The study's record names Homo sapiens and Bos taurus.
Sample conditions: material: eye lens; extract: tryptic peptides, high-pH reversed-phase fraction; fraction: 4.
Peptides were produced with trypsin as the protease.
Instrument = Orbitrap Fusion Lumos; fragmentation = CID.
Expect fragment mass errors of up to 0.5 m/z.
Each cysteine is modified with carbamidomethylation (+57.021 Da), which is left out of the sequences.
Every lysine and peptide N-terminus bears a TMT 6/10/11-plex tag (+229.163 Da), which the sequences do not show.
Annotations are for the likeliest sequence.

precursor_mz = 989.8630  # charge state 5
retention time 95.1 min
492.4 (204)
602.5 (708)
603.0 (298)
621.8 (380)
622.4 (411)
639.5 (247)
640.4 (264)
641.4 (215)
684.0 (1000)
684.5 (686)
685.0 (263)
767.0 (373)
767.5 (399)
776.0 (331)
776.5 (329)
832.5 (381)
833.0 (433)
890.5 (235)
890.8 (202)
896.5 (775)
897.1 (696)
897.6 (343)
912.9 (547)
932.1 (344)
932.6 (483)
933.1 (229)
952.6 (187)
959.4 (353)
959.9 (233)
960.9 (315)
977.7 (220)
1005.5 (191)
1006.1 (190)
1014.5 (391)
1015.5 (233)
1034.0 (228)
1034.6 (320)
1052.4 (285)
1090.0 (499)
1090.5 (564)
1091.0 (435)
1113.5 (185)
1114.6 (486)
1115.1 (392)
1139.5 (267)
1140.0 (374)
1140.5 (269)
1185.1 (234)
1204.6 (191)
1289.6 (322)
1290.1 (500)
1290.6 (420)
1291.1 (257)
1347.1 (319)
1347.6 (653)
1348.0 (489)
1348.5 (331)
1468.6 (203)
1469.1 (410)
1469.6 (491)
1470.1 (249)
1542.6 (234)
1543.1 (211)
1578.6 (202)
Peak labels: 492.4 y4+, 602.5 b7++, 639.5 y5+, 684.0 b8++, 767.5 y6+, 776.0 b10++, 832.5 b11++, 896.5 b12++, 932.1 b13++, 1005.5 b14++, 1014.5 y8+, 1015.5 y8+ isotope, 1034.0 b15++, 1052.4 y28+++, 1090.0 y19++, 1113.5 y9+, 1139.5 y20++, 1289.6 y23++, 1347.6 y24++, 1469.1 y26++, 1542.6 y27++
Peptide call: KGELSDDYPSLQAM(+15.99)GWDGNEVGSFHVHSGAWVCSQFPGYR [0.90]
Modifications: oxidation on M14 | Precursor error: -5.7 ppm | Backbone bonds with an ion: 17 of 39 | Protein's organism: Bos taurus | Observed mass: 4944.279 Da